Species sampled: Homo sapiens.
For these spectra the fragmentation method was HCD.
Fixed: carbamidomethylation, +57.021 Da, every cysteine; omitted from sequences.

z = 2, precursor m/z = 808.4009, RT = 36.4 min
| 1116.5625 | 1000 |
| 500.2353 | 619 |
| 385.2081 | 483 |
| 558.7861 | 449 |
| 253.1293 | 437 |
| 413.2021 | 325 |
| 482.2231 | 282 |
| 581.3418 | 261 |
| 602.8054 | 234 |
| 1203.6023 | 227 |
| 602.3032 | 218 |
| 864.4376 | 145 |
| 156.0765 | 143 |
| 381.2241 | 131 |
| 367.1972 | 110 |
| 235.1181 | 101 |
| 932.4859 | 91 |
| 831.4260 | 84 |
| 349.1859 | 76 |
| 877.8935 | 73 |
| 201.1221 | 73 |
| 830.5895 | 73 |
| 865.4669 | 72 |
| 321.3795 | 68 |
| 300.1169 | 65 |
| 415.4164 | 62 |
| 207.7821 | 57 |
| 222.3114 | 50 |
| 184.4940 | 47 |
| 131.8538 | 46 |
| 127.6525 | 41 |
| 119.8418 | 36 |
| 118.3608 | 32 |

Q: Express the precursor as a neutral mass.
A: The calculation (m/z − 1.00728) × 2 returns 1614.787 Da.

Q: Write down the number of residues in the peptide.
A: Peptide length = 15 residues.

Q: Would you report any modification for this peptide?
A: Yes. To report: cyclisation to pyroglutamate on the N-terminus.

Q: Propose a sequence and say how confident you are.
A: [Gln->pyro-Glu]-QSTISPSTSYSLKPH
Chance of being right: 99%

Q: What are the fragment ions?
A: y10 at 1116.5625, b5 at 500.2353, a4 at 385.2081, y10²⁺ at 558.7861, y2 at 253.1293, b4 at 413.2021, b5-H2O at 482.2231, y5 at 581.3418, y11²⁺ iso1 at 602.8054, y11 at 1203.6023, y11²⁺ at 602.3032, y1 at 156.0765, y3 at 381.2241, y2-H2O at 235.1181, y8 at 932.4859, y7 at 831.4260, internal IS at 201.1221, b3 at 300.1169

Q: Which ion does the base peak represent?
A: The ion y10 accounts for m/z 1116.5625: the last 10 residues (PSTSYSLKPH), charge 1+.

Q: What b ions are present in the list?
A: b3, b4 and b5.

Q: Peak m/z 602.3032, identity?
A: Peak m/z 602.3032 -> y11²⁺: the last 11 residues (SPSTSYSLKPH), charge 2+.

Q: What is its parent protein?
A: MAX gene-associated protein (MGA, Q8IWI9), residues 875 to 889.